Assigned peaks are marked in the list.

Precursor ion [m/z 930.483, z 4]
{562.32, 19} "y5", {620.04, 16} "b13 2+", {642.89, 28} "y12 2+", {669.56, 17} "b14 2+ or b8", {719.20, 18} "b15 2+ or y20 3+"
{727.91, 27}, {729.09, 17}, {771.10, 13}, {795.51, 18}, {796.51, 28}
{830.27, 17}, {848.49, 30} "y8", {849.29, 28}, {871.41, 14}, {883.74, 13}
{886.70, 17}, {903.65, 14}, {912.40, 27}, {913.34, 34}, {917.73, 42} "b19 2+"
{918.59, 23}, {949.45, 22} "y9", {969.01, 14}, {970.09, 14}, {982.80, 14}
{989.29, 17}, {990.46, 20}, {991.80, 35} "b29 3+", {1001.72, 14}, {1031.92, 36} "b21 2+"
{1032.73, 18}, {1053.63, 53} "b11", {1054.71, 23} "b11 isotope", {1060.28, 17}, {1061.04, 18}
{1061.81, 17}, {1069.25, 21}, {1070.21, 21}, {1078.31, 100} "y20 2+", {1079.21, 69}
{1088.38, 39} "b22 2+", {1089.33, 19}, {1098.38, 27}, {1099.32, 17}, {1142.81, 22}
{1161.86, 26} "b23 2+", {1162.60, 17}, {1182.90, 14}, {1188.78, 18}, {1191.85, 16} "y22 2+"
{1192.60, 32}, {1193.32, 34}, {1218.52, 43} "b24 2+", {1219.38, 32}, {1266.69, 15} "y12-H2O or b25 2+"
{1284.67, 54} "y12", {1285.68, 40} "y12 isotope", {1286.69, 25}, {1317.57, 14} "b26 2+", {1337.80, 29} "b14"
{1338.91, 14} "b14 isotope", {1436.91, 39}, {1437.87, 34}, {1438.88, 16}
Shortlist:
1. GVGDVLAGRVEQGVVKPGDEVIFLPTHTTANPC[Carbamidomethyl]TGK, probability 99%
Calculated monoisotopic mass: 3717.9148 Da
Intensity explained: 44%
Precursor neutral mass: 3717.903 Da
Residues the ladder does not order: G1-E11, Q12-G13, V15-K16, P17-D19, E20-V21, P25-T26, A30-N31, P32-K36

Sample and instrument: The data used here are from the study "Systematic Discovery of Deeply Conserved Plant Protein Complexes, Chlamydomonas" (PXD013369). Species of origin: Chlamydomonas reinhardtii. Recorded for this sample: run type: fraction series; strain: UTEX 2337 (cell wall-less); material: whole cells; extract: nuclear extract (CelLytic PN kit); method: size exclusion fractionation (BioSep-SEC-s4000), Orbitrap Fusion; fraction: 34. The sample was digested using trypsin. Expect fragment mass errors of up to 0.5 m/z.